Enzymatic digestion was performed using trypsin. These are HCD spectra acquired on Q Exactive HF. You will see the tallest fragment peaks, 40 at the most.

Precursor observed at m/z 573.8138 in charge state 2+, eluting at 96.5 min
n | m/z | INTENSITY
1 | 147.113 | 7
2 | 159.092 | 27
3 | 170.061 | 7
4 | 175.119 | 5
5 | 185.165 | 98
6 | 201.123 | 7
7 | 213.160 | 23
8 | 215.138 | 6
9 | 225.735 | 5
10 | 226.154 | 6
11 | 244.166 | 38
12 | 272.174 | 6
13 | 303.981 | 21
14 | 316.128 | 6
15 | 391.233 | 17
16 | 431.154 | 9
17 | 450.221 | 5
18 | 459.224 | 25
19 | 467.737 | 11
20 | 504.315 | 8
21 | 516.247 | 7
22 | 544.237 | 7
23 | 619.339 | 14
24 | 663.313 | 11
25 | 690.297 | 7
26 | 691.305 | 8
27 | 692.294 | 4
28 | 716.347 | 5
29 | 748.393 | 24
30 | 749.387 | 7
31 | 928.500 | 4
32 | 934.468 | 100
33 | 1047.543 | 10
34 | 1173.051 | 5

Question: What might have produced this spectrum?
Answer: VIWEDIFPK [0.99]

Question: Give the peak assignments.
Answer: y1 at 147.113, imm W at 159.092, a2 at 185.165, b2 at 213.160, y2-H2O at 226.154, y2 at 244.166, int WE at 316.128, y3 at 391.233, int WED at 431.154, y7-NH3++ at 459.224, y7++ at 467.737, y4 at 504.315, int IWED at 544.237, y5 at 619.339, y6 at 748.393, y7 at 934.468, y8 at 1047.543

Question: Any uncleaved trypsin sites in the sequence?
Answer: Missed cleavages: none.

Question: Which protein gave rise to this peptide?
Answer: Glycogen debranching enzyme (AGL, A0AAA9SJD1), residues 287 to 295.

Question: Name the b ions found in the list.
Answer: b2.

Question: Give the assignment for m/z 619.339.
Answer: m/z 619.339 is assigned as y5, that is, the last 5 residues (DIFPK), charge 1+.